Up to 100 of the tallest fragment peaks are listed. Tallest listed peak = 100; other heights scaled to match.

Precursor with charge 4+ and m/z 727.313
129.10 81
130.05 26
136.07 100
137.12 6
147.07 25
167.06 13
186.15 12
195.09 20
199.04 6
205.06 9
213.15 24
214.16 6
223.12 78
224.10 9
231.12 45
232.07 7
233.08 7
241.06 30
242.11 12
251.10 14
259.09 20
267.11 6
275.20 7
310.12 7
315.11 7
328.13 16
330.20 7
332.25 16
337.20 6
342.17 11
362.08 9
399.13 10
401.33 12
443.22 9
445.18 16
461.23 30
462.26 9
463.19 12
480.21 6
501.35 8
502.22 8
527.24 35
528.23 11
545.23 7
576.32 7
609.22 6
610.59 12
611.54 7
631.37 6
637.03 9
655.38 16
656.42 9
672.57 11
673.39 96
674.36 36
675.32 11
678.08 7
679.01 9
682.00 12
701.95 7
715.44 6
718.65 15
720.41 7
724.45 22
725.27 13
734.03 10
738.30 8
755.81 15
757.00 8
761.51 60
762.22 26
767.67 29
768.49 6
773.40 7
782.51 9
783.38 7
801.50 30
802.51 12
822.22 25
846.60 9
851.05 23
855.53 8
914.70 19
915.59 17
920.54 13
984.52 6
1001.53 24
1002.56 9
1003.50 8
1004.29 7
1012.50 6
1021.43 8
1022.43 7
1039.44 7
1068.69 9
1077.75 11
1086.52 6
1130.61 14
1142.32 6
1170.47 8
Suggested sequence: EESYESS(ph)GEHESLTMESLKPDEGKK, low, 40%; or EESYES(ph)SGEHESLTMESLKPDEGKK, very low, 25%; or EES(ph)YESSGEHESLTMESLKPDEGKK, very low, 20%; or EESYESSGEHES(ph)LTMESLKPDEGKK, very low, 10%
Same sequence; the site is what is uncertain.
Source protein: Microtubule-associated protein 2 (Map2, P20357)
Residues: 1134-1158
Organism: Mus musculus
Precursor neutral mass: 2905.223 Da
Explained peaks (best match):
- 129.10: y1-H2O
- 136.07: imm(Y)
- 147.07: y1
- 231.12: a2
- 241.06: b2-H2O
- 259.09: b2
- 275.20: y2
- 328.13: b3-H2O
- 332.25: y3
- 337.20: y6++
- 401.33: y7++
- 443.22: y4-H2O
- 461.23: y4
- 462.26: y4 iso1
- 501.35: y9++
- 576.32: y5
- 610.59: y16+++
- 631.37: y11++
- 655.38: y6-H2O
- 656.42: y6-H2O iso1
- 673.39: y6
- 674.36: y6 iso1
- 682.00: y12++
- 738.30: y13++
- 801.50: y7
- 802.51: y7 iso1
- 846.60: y15++
- 984.52: y9-NH3
- 1001.53: y9
- 1002.56: y9 iso1
- 1068.69: b19-H3PO4++
- 1130.61: y10

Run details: The sample was taken from Mus musculus. The spectra were recorded on Orbitrap Fusion Lumos. Fragments were measured at unit resolution, so match them within 0.5 m/z.